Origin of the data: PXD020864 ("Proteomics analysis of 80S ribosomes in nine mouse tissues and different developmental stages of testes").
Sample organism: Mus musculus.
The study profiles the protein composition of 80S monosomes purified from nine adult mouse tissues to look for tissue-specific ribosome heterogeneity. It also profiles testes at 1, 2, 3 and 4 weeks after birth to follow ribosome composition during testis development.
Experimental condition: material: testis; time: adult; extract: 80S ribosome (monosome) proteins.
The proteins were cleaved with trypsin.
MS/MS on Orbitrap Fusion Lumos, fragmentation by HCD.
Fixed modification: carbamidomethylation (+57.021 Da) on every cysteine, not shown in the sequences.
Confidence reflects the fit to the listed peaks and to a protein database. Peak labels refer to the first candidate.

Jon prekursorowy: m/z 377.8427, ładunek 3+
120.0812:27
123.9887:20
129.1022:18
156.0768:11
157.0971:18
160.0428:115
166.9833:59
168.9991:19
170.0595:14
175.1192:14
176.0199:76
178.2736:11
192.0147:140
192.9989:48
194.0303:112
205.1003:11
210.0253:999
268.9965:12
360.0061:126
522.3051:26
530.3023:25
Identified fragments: no ion series assigned
Leading candidate: not identified
Neutral mass: 1130.506 Da